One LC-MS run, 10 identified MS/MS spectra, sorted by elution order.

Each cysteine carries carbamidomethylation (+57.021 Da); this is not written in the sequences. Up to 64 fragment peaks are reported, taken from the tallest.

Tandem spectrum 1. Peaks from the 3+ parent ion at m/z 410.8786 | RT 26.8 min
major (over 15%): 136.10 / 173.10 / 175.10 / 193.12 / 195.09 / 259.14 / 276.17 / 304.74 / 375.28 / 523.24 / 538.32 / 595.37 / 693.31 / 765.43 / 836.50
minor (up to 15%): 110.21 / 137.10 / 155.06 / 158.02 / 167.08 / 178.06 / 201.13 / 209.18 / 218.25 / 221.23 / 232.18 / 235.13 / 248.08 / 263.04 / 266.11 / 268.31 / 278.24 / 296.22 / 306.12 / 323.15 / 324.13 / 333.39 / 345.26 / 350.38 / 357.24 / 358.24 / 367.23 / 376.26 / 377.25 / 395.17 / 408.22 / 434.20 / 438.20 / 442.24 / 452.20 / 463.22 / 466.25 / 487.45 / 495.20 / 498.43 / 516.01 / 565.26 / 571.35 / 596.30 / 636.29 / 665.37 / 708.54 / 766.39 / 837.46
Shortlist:
1. AEGHAGLGYVTR (very strong)
Fragment ions: y1 = 175.10, y2 = 276.17, y3 = 375.28, y4 = 538.32, y5 = 595.37, y6 = 708.54, y7 = 765.43, y8 = 836.50, y9^2 = 487.45, y10^2 = 516.01, b2 = 201.13, b4 = 395.17, b5 = 466.25, b6 = 523.24, b7 = 636.29, b8 = 693.31, y2-NH3 = 259.14, y3-H2O = 357.24, y3-NH3 = 358.24, y11-H2O^2 = 571.35, a2 = 173.10, a4 = 367.23, a5 = 438.20, imm H = 110.21, imm Y = 136.10, y3 iso1 = 376.26, y5 iso1 = 596.30, y7 iso1 = 766.39, y8 iso1 = 837.46

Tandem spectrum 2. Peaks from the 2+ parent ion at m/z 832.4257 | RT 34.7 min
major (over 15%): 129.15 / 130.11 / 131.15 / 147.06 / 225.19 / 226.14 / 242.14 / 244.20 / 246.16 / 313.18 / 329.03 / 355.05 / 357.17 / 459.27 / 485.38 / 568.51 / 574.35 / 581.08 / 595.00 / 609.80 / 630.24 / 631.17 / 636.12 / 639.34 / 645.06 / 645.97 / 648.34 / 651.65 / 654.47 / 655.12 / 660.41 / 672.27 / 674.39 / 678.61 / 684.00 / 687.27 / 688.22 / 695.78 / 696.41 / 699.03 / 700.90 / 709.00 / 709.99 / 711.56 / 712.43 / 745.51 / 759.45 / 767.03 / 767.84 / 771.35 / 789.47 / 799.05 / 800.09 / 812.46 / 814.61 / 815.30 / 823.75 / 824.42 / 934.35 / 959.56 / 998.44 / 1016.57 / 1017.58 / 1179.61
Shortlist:
1. LQDKYGFTHDNVVK (very strong)
Fragment ions: y1 = 147.06, y2 = 246.16, y4 = 459.27, y5 = 574.35, y7 = 812.46, y8 = 959.56, y9 = 1016.57, y10 = 1179.61, y11^2 = 654.47, b2 = 242.14, b3 = 357.17, b4 = 485.38, b5 = 648.34, b11^2 = 660.41, b12^2 = 709.99, b13^2 = 759.45, y1-H2O = 129.15, b2-NH3 = 225.19, b5-H2O = 630.24, b6-H2O = 687.27, y6 or y12^2 = 711.56, precursor-H2O^2 = 823.75, b5-H2O iso1 = 631.17, y9 iso1 = 1017.58

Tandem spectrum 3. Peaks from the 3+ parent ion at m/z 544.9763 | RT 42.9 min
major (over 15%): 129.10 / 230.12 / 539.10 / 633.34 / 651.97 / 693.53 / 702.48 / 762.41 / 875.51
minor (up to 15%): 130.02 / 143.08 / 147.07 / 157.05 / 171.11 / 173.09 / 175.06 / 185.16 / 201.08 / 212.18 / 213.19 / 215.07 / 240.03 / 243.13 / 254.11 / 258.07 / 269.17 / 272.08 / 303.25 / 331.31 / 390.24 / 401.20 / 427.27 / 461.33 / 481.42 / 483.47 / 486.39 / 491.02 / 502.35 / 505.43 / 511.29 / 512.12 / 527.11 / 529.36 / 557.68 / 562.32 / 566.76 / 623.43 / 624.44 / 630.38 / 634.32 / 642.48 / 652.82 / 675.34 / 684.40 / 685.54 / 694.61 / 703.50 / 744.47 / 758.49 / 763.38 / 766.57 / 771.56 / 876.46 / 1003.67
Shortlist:
1. TKTGLEKLEATASGVK (very strong)
Fragment ions: y1 = 147.07, y4 = 390.24, y5 = 461.33, y6 = 562.32, y7 = 633.34, y8 = 762.41, y9 = 875.51, y10 = 1003.67, y10^2 = 502.35, y12^2 = 623.43, y13^2 = 651.97, y14^2 = 702.48, y15^2 = 766.57, b2 = 230.12, b3 = 331.31, b6 = 630.38, b7 = 758.49, y1-H2O = 129.10, y14-H2O^2 = 693.53, b2-H2O = 212.18, precursor-H2O^3 = 539.10, y7 iso1 = 634.32, y8 iso1 = 763.38, y9 iso1 = 876.46

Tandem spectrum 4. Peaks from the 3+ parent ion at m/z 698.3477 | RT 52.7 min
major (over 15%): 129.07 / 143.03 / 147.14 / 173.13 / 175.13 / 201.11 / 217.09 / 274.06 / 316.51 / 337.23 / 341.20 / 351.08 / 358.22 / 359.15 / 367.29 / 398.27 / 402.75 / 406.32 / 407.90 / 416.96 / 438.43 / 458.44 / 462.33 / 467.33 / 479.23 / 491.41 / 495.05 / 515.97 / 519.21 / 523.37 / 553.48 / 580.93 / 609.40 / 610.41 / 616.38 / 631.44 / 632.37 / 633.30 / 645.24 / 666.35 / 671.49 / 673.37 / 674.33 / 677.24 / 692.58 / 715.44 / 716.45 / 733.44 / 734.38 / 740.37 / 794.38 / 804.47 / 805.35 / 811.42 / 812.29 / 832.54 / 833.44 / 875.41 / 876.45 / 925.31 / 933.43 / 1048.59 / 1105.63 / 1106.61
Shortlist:
1. RFNTITVTDGIAMGHQGM[Oxidation]K (very strong)
Fragment ions: y1 = 147.14, y3 = 351.08, y4 = 479.23, y5 = 616.38, y6 = 673.37, y6^2 = 337.23, y7 = 804.47, y7^2 = 402.75, y8 = 875.41, y8^2 = 438.43, y9^2 = 495.05, y10^2 = 523.37, y11^2 = 580.93, y12^2 = 631.44, b4 = 519.21, b5 = 632.37, b6 = 733.44, b6^2 = 367.29, b7 = 832.54, b7^2 = 416.96, b8 = 933.43, b8^2 = 467.33, b9 = 1048.59, b10 = 1105.63, b10^2 = 553.48, y4-NH3 = 462.33, b6-H2O = 715.44, b9-H2O^2 = 515.97, a1 or y1-H2O = 129.07, precursor-H2O^3 = 692.58, b5 iso1 = 633.30, y6 iso1 = 674.33, b6 iso1 = 734.38, y7 iso1 = 805.35, b7 iso1 = 833.44, y8 iso1 = 876.45, b10 iso1 = 1106.61

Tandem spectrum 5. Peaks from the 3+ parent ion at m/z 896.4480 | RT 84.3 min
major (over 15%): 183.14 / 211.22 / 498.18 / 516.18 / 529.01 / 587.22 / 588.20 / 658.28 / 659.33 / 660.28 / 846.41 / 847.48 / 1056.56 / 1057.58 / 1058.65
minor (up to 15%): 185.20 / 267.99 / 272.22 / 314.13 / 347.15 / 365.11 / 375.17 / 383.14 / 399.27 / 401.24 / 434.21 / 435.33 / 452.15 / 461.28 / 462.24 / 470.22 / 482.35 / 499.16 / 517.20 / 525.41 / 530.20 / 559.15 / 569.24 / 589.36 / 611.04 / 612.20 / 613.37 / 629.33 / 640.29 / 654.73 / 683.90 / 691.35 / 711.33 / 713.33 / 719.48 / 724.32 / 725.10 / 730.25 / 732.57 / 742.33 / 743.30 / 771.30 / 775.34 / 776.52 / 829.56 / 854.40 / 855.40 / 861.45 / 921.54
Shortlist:
1. [Gln->pyro-Glu]-QTTSDAALTMTTQQGIPIADAQNSLK (very strong)
Fragment ions: y3 = 347.15, y4 = 461.28, y5 = 589.36, y7 = 775.34, y8 = 846.41, y10 = 1056.56, y10^2 = 529.01, b3 = 314.13, b4 = 401.24, b5 = 516.18, b6 = 587.22, b7 = 658.28, b8 = 771.30, b18^2 = 921.54, b4-H2O = 383.14, b5-H2O = 498.18, b6-H2O = 569.24, b7-H2O = 640.29, b9-H2O = 854.40, a8 = 743.30, b5 iso1 = 517.20, b6 iso1 = 588.20, b7 iso1 = 659.33, y8 iso1 = 847.48, y10 iso1 = 1057.58

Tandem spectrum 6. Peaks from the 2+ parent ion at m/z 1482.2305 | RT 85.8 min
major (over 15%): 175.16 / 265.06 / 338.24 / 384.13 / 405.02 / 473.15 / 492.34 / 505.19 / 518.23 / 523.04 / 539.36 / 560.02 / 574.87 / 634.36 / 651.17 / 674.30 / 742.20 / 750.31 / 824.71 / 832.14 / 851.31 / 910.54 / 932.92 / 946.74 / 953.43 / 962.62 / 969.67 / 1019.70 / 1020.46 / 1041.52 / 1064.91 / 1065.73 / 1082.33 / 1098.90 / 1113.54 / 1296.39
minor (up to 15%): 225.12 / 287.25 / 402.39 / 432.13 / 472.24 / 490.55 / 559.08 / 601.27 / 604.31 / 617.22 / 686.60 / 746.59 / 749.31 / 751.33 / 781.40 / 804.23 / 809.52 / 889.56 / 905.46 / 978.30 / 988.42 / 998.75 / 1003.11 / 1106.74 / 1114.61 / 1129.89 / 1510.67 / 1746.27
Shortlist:
1. LGYALSGTNGATAYDPYAASGLVVQGQYR (strong)
Fragment ions: y1 = 175.16, y2 = 338.24, y5 = 651.17, y6 = 750.31, y8 = 962.62, y9 = 1019.70, b4 = 405.02, b5 = 518.23, y4-H2O = 505.19, b11-NH3 = 988.42, a7 or y5-NH3 = 634.36, y10 or b12 = 1106.74, y6 iso1 = 751.33

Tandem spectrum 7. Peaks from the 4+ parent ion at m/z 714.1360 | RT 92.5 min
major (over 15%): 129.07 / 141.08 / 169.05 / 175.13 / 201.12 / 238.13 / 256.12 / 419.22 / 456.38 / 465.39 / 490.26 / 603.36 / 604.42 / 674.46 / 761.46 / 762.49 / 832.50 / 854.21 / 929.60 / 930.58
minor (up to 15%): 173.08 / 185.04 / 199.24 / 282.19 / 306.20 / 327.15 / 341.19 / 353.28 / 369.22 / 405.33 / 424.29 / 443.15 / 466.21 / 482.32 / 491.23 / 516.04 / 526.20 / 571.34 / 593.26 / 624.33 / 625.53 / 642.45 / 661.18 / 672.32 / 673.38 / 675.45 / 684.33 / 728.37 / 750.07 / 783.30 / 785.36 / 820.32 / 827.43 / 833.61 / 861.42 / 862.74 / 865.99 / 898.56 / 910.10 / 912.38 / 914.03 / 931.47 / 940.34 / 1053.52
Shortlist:
1. ISPAIAAGCSVILKPSEETPASAIAIMR (very strong)
Fragment ions: y1 = 175.13, y2 = 306.20, y3 = 419.22, y4 = 490.26, y5 = 603.36, y6 = 674.46, y7 = 761.46, y8 = 832.50, y9 = 929.60, y9^2 = 465.39, y10^2 = 516.04, y17^2 = 914.03, b2 = 201.12, b4 = 369.22, b5 = 482.32, b7 = 624.33, a2 = 173.08, a4 or b8^2 = 341.19, y4 iso1 = 491.23, y5 iso1 = 604.42, y6 iso1 = 675.45, y7 iso1 = 762.49, y8 iso1 = 833.61, y9 iso1 = 930.58

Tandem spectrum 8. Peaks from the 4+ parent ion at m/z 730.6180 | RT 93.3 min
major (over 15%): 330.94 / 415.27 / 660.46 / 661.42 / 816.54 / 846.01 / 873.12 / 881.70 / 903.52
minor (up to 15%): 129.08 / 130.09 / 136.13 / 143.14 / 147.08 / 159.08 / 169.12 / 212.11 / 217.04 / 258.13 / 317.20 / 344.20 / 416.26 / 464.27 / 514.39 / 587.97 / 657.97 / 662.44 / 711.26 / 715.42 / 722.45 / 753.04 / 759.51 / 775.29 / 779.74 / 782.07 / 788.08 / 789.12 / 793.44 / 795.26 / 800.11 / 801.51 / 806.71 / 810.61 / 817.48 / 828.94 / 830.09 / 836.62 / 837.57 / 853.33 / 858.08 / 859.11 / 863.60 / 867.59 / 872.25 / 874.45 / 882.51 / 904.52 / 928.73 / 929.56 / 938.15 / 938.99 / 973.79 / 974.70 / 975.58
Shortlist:
1. WATCNIYSTQDHAAAAIAASGVPVFAVK (very strong)
Fragment ions: y1 = 147.08, y4 = 464.27, y6 = 660.46, y6^2 = 330.94, y7 = 759.51, y8 = 816.54, y9 = 903.52, y10 = 974.70, b2 = 258.13, b15^2 = 846.01, b16^2 = 881.70, b17^2 = 938.15, imm Y = 136.13, imm W = 159.08, y6 iso1 = 661.42, y8 iso1 = 817.48, y9 iso1 = 904.52, y10 iso1 = 975.58

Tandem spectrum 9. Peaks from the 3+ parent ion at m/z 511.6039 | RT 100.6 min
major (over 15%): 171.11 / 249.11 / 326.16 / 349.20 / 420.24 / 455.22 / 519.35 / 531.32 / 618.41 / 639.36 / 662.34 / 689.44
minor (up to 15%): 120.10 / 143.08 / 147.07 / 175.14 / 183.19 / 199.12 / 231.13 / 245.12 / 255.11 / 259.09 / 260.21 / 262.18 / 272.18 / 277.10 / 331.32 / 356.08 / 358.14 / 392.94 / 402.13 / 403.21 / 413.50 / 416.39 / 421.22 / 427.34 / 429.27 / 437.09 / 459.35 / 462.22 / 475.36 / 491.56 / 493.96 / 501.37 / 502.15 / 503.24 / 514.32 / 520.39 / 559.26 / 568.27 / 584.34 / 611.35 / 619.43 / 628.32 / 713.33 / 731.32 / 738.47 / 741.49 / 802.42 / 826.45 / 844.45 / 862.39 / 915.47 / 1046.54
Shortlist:
1. EFPIDELAVVASSR (very strong)
Fragment ions: y1 = 175.14, y2 = 262.18, y3 = 349.20, y4 = 420.24, y5 = 519.35, y5^2 = 260.21, y6 = 618.41, y7 = 689.44, y8 = 802.42, y10 = 1046.54, b2 = 277.10, b6 = 731.32, b7 = 844.45, b8 = 915.47, y2-NH3 = 245.12, y4-NH3 = 403.21, y5-H2O = 501.37, b2-H2O = 259.09, b3-H2O = 356.08, b6-H2O = 713.33, b7-H2O = 826.45, a2 = 249.11, y8^2 or y4-H2O = 402.13, imm F = 120.10, y4 iso1 = 421.22, y5 iso1 = 520.39, y6 iso1 = 619.43

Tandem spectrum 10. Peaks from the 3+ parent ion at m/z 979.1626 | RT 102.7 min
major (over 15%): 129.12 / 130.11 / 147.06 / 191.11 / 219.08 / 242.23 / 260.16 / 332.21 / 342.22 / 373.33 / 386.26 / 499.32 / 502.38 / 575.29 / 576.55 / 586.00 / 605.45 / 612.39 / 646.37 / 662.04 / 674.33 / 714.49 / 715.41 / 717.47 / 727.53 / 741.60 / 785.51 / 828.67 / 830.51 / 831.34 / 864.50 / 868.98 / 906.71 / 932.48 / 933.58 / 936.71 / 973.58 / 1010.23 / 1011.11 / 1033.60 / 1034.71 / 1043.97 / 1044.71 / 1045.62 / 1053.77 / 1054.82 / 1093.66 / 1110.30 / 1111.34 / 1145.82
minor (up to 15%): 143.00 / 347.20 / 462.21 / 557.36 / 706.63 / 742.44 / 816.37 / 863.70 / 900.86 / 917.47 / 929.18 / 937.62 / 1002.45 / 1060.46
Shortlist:
1. SMLKDAALSFSGNMAALGHTFAPDEILK (very strong)
Fragment ions: y1 = 147.06, y2 = 260.16, y3 = 373.33, y4 = 502.38, y6 = 714.49, y7 = 785.51, y8 = 932.48, y9 = 1033.60, y10^2 = 586.00, y13^2 = 706.63, y16^2 = 864.50, y18^2 = 936.71, y19^2 = 1010.23, y20^2 = 1053.77, y21^2 = 1110.30, y22^2 = 1145.82, y25^3 = 868.98, y26^3 = 906.71, b2 = 219.08, b3 = 332.21, b5 = 575.29, b6 = 646.37, b7 = 717.47, b8 = 830.51, b9 = 917.47, b11^2 = 576.55, b13^2 = 662.04, b14^2 = 727.53, b20^2 = 1002.45, y1-H2O = 129.12, y2-H2O = 242.23, b5-H2O = 557.36, a2 = 191.11, precursor-H2O^3 = 973.58, y6 iso1 = 715.41, b8 iso1 = 831.34, y8 iso1 = 933.58, y9 iso1 = 1034.71

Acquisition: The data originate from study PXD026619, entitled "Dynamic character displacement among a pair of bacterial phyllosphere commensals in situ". The study covers Rhizobium sp. Leaf68 and Sphingomonas sp. Leaf257. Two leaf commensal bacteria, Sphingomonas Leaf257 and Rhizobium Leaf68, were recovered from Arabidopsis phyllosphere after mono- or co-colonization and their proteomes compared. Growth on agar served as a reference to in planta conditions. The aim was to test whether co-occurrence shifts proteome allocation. Cleavage enzyme: trypsin. Fragmentation by HCD; spectra measured on Orbitrap Fusion. The fragment scans are low resolution (about ±0.5 m/z).